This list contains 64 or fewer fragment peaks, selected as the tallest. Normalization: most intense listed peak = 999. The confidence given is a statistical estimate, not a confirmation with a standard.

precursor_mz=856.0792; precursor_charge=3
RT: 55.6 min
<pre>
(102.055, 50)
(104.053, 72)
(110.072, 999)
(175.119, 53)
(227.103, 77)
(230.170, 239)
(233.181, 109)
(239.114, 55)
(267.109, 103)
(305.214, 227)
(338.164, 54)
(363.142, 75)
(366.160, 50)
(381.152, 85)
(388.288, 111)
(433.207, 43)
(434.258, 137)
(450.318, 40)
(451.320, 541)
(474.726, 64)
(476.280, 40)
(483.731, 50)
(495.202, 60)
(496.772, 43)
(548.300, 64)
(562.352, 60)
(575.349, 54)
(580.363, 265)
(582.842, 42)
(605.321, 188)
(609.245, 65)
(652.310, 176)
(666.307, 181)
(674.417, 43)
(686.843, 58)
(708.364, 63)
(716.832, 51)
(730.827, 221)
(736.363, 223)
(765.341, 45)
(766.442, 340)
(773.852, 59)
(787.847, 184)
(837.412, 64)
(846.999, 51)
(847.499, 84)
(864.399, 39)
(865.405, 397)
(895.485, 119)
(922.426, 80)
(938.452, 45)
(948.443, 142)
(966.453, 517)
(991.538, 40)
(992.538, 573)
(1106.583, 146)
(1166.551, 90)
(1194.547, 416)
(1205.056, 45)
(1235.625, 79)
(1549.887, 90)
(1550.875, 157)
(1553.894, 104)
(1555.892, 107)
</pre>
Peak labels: 451.320 -> y1 +K(+304.21), 580.363 -> y2 +E, 766.442 -> y3 +W, 895.485 -> y4 +E, 992.538 -> y5 +P, 496.772 -> y5²⁺, 1106.583 -> y6 +N, 1235.625 -> y7 +E, 686.843 -> y8²⁺ +H, 434.258 -> b1 +(+304.21)-E, 548.300 -> b2 +N, 605.321 -> b3 +G, 736.363 -> b4 +M, 865.405 -> b5 +E, 966.453 -> b6 +T, 1194.547 -> b8 +PM, 666.307 -> b9²⁺ +H, 730.827 -> b10²⁺ +E, 787.847 -> b11²⁺ +N, 562.352 -> y2-H2O, 948.443 -> b6-H2O, 708.364 -> a4, 837.412 -> a5, 938.452 -> a6, 1166.551 -> a8, 227.103 -> PE internal, 239.114 -> HE-CO internal, 267.109 -> HE internal, 363.142 -> HEN-H2O internal, 366.160 -> PMH internal, 381.152 -> HEN internal, 495.202 -> PMHE internal, 609.245 -> PMHEN internal, 102.055 -> Imm-E, 104.053 -> Imm-M, 110.072 -> Imm-H, 305.214 -> tag ion
Shortlist:
1. (+304.21)-ENGMETPMHENPEWEK(+304.21)	0.99
PTMs: a TMTpro tag on the N-terminus and a TMTpro tag on K16; Elemental formula: C98[13C]14H170N24[15N]4O36S2; Precursor mass error: +1.3 ppm; Bonds covered: 14 of 15; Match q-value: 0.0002; From protein: Leukocyte receptor cluster member 8 (LENG8, Q96PV6); Residues whose order the peaks leave open: P7-M8

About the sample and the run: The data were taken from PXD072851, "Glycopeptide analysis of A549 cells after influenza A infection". Conditions of this sample: organism: Homo sapiens; influenza A virus; strain: A549; material: cells; fraction: F14. Digestion was done with trypsin. Fragmentation = HCD.